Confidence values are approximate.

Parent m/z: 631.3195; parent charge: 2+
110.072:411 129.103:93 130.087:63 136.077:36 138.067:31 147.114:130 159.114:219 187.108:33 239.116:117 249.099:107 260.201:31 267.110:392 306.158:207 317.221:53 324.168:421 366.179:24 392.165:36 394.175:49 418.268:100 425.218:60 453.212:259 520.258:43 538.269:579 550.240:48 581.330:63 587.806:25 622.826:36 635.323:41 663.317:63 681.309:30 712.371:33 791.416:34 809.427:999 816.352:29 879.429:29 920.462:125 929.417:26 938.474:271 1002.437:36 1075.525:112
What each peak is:
y1: 147.11
y2: 260.20
y3: 317.22
y4: 418.27
y5: 581.33
y6: 712.37
y7: 809.43
y8: 938.47
y9: 1075.53
y9(2+): 538.27
y10(2+): 587.81
b2: 187.11
b3: 324.17
b4: 453.21
b6: 681.31
b9: 1002.44
y1-18: 129.10
y1-17: 130.09
y7-18: 791.42
y8-18: 920.46
b3-18: 306.16
a2: 159.11
a4: 425.22
int. HE-28: 239.12
int. HE-18: 249.10
int. HE: 267.11
int. VHE: 366.18
int. PMY: 392.17
int. PMYTG: 550.24
int. PMYTGL: 663.32
H immonium: 110.07
Y immonium: 136.08
Ranking: {"SVHEPMYTGLK": "confident"}
Precursor mass error: +5.7 ppm
Matched intensity: 95%
Backbone bonds with an ion: 10 of 10
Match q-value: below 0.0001
Residues whose order the peaks leave open: none

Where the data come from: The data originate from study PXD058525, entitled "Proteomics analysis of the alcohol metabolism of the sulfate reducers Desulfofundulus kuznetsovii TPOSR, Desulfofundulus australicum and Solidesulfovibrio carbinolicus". Experimental condition: material: cells; genotype: wild type; treatment: electron donor: ethanol; dose: 20 mM; medium: sulfate basal medium with cobalt and vitamin B12; time: mid-exponential phase. Digestion: trypsin. Fragmentation was carried out by HCD, with Orbitrap Exploris 480 as the instrument.